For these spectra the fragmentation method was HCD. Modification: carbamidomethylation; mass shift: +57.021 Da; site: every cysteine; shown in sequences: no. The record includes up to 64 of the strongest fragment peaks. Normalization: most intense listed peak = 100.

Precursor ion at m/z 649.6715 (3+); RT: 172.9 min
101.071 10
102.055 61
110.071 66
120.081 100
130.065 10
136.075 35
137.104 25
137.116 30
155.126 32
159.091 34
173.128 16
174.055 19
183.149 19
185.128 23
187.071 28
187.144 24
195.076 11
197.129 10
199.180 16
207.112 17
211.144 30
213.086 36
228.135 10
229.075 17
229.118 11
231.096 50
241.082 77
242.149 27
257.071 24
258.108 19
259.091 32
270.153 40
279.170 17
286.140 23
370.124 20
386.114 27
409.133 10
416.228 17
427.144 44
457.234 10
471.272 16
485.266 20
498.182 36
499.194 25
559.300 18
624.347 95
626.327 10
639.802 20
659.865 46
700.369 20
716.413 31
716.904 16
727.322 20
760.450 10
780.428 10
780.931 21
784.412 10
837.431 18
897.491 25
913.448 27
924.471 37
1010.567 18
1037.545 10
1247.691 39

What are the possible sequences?
EEEGALAPLLSHGQVHFL
Certainty: 99%

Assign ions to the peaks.
101.071 Q immonium; 102.055 a1; 110.071 H immonium; 120.081 F immonium; 183.149 int(PL-CO); 185.128 int(AL); 187.071 int(EG); 211.144 int(PL); 228.135 int(QV); 231.096 a2; 241.082 b2-H2O; 242.149 int(GAL); 258.108 int(EGA); 259.091 b2; 279.170 y2; 370.124 b3-H2O; 416.228 y3; 427.144 b4-H2O; 498.182 b5-H2O; 624.347 y11^2; 626.327 y5-NH3; 659.865 y12^2; 700.369 y6; 716.413 y13^2; 780.428 y15^2; 837.431 y7; 924.471 y8; 1037.545 y9; 1247.691 y11

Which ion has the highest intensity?
The signal at m/z 120.081 corresponds to F immonium, namely the immonium ion of phenylalanine.